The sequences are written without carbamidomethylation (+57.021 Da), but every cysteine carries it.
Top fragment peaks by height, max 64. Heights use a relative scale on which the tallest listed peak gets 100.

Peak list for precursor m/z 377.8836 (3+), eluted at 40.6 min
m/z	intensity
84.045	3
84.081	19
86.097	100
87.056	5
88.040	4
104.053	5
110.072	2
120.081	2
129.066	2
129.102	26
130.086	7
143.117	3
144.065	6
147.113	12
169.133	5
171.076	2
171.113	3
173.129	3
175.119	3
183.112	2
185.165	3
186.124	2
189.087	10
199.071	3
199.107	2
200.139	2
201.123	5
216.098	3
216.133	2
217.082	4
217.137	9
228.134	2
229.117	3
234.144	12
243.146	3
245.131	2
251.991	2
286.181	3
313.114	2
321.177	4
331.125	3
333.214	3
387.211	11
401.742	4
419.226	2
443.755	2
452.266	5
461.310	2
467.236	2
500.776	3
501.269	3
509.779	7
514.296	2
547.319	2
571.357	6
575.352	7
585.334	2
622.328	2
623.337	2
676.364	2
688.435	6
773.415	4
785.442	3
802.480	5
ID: IDTNLNKVSK
Estimated probability: 0.99
Competing matches: none
Formula: C48H86N14O17; Calculated monoisotopic mass: 1130.6295 Da; Intensity explained: 72%; Cleavages seen: 9 of 9; Source protein: Succinate dehydrogenase [ubiquinone] iron-sulfur subunit, mitochondrial (SDHB, P21912); Residues: 117-126; Organism: Homo sapiens
Ions assigned: 84.081 (K-NH3 immonium), 86.097 (L/I immonium), 87.056 (N immonium), 88.040 (D immonium), 129.102 (y1-H2O), 130.086 (y1-NH3), 147.113 (y1), 189.087 (internal-DT-CO), 199.071 (internal-DT-H2O), 200.139 (internal-NL-CO), 201.123 (a2), 216.098 (internal-TN), 216.133 (y2-H2O), 217.082 (internal-DT), 228.134 (internal-NL), 229.117 (b2), 234.144 (y2), 243.146 (internal-NK), 313.114 (internal-DTN-H2O), 331.125 (internal-DTN), 333.214 (y3), 401.742 (y7++), 443.755 (y8-NH3++), 452.266 (y8++), 461.310 (y4), 500.776 (y9-H2O++), 501.269 (y9-NH3++), 509.779 (y9++), 575.352 (y5), 688.435 (y6), 802.480 (y7)

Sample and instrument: The study's record names Homo sapiens and Mus musculus. Peptides were generated by digestion with trypsin. The instrument used was Q Exactive.